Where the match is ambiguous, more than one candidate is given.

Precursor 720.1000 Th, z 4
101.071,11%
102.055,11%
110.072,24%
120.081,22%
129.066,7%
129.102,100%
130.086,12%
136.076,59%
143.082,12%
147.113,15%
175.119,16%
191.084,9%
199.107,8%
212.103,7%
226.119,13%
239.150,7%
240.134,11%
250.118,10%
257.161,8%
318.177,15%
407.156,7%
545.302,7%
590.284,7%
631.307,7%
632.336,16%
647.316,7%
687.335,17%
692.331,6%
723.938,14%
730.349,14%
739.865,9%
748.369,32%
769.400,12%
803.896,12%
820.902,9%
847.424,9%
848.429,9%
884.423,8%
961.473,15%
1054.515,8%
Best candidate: KQFDAGTVNYEQPTKDGIDHSNIGNK picked at isotope +1
Confidence in the match: strong
Modified residues: none | Share of listed intensity explained: 82% | Backbone bonds with an ion: 13 of 25 | From protein: RNA-binding protein 5 (RBM5, P52756) | Location: 724-749 | Taxon: Homo sapiens | Order not fixed by the main ion series: K1-Q2, F3-A5, Y10-D16, G17-I18, N22-I23, G24-N25
What each peak is: {"101.07": "imm Q", "102.06": "imm E", "110.07": "imm H", "120.08": "b2-H2O^2+", "129.07": "AG internal", "129.10": "y1-H2O", "130.09": "y1-NH3", "136.08": "imm Y", "147.11": "y1", "199.11": "PT internal", "226.12": "QP internal", "239.15": "b2-H2O", "240.13": "b2-NH3", "257.16": "b2", "318.18": "y3", "407.16": "NYE internal", "545.30": "y5", "590.28": "b5", "632.34": "y6", "647.32": "b6", "730.35": "b7-H2O", "739.87": "y14-NH3^2+", "748.37": "b7", "769.40": "y7", "803.90": "y15-NH3^2+", "847.42": "b8", "848.43": "b8 isotope", "884.42": "y8", "961.47": "b9", "1054.52": "y10"}

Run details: The origin of the sample is Homo sapiens. Sample details: material: fibroblast cells; treatment: interleukin 1-beta; extract: nuclear protein fraction; method: data-dependent LC-MS/MS, Q Exactive, label-free. The peptides come from proteins digested with trypsin. The fragments were produced by HCD.